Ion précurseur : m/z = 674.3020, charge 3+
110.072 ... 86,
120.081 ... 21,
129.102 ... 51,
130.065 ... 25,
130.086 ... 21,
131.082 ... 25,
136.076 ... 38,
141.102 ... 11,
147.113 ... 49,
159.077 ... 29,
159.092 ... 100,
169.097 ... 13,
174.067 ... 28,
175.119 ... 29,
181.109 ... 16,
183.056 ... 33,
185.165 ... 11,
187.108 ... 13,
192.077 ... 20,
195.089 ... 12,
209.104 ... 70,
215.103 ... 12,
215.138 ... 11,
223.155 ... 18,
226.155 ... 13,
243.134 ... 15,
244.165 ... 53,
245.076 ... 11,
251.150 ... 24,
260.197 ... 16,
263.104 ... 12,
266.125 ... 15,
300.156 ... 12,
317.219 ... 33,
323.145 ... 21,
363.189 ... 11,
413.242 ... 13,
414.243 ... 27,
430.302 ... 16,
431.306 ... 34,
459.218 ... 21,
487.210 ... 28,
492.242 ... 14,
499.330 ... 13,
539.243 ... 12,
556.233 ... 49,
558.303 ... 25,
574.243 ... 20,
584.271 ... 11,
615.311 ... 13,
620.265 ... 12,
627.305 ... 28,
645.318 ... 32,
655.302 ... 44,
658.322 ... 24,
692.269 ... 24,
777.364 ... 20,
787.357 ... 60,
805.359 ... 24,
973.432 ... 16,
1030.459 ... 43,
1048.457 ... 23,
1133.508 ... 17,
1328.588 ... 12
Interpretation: TGDGSHHLWGWGDENQPK
Probability: 99%
Modified residues: none
Molecular formula: C88H121N27O29
Calculated monoisotopic mass: 2019.8824 Da
Explained intensity: 41%
Cleavages seen: 9 of 17
Source protein: Acyl-CoA Delta-9 desaturase (LOC118264952, A0A2H1V8Q0)
Position in protein: 322-339
Organism: Spodoptera frugiperda
Measured neutral mass: 2019.884 Da
Order taken from the database: T1-G2, D3-H7, G12-D13, E14-Q16
Annotation: 110.072 (immonium H), 129.102 (y1-H2O), 130.086 (y1-NH3), 131.082 (a2), 147.113 (y1), 159.077 (b2), 159.092 (immonium W), 226.155 (y2-H2O), 244.165 (y2), 487.210 (int WGWG), 615.311 (y5), 692.269 (b7), 777.364 (a8), 787.357 (y7), 805.359 (b8), 973.432 (y8), 1030.459 (y9), 1048.457 (b10)

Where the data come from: Organisms in this study: Spodoptera frugiperda and Trichoplusia ni. The sample: strain: Sf21; material: cells; extract: tryptic peptides, high pH reversed-phase prefractionated; method: MaxQuant Andromeda peak list, HCD FTMS. The digest was prepared with trypsin. Peaks come from MaxQuant's processed lists, in which most multiply charged fragments are given as 1+.